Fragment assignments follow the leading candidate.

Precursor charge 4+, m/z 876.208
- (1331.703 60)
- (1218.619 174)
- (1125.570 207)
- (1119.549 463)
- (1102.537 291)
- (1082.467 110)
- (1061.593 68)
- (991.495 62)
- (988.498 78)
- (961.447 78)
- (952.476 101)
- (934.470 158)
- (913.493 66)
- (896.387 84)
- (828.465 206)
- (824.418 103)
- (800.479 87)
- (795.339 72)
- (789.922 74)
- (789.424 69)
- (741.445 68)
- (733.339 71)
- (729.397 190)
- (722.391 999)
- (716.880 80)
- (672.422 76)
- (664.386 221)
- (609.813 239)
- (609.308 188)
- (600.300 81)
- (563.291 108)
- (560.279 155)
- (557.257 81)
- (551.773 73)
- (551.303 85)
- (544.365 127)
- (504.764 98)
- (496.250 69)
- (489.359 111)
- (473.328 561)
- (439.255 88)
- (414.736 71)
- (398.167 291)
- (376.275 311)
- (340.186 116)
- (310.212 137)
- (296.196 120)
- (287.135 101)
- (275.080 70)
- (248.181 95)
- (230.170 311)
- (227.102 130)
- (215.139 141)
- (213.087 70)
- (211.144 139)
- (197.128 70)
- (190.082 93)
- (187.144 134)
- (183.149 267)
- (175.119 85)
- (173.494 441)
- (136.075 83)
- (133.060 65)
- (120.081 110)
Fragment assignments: y1+ +K[TMT6plex] at 376.275 | y2+ +P at 473.328 | y3+ +A at 544.365 | y4+ +Q at 672.422 | y6+ +GA at 800.479 | y9+ +GGF at 1061.593 | b4+ at 729.397 | b5+ +V at 828.465 | b6+ +C[Carbamidomethyl] at 988.498 | b7+ +N at 1102.537 | F immonium at 120.081 | Y immonium at 136.075 | intact tag at 230.170
Peptide: [TMT6plex]-ELEQVC[Carbamidomethyl]NPIISGLYQGAGGPGAGGFGAQAPK[TMT6plex]
Estimated confidence: very likely
Modified residues: a TMT 6/10/11-plex tag on the N-terminus, carbamidomethylation on C6 and a TMT 6/10/11-plex tag on K31; Chemical formula: C149[13C]8H247N39[15N]2O47S; Share of listed intensity explained: 25%; Cleavages seen: 10 of 30; Measured neutral mass: 3500.803 Da

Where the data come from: Taxonomy: Sus scrofa domesticus. The protein sample was treated with trypsin for digestion. The fragmentation method was HCD, and the measurements were made on Orbitrap Fusion.